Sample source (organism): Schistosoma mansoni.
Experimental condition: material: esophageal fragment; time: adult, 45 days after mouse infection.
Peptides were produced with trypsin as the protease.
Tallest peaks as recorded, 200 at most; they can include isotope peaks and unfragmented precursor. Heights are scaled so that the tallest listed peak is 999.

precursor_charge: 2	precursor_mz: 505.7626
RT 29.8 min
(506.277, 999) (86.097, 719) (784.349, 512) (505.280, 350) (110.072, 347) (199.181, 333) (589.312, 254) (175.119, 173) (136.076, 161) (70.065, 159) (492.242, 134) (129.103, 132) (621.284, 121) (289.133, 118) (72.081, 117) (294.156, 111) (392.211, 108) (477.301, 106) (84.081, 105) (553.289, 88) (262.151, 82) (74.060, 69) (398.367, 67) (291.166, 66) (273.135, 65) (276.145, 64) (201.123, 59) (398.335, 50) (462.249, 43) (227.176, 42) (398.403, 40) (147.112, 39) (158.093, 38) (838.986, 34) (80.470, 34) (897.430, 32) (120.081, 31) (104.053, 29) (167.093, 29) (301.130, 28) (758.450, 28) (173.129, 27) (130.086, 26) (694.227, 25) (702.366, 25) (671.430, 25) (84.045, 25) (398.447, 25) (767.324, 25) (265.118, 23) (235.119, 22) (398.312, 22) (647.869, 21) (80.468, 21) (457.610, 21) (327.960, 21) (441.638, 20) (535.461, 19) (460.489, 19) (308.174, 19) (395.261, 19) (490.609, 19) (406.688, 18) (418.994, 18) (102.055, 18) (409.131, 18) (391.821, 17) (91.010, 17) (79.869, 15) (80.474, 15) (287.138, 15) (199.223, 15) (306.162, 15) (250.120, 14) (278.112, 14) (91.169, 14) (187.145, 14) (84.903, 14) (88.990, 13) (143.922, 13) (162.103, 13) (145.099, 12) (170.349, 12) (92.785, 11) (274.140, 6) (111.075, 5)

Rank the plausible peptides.
LIYETESR
Probability correct: 0.99

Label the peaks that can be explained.
y1: 175.119
y2: 262.151
y4: 492.242
y5: 621.284
y6: 784.349
y7: 897.430
b2: 227.176
y1-NH3: 158.093
y6-NH3: 767.324
a2: 199.181
imm(T): 74.060
imm(E-H2O): 84.045
imm(L/I): 86.097
imm(E): 102.055
imm(Y): 136.076

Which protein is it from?
E3 ubiquitin-protein ligase (A0A5K4F419), residues 254 to 261 (shared; other genes: 2).

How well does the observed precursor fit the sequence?
Calculated m/z 505.7613 implies an error of +2.6 ppm.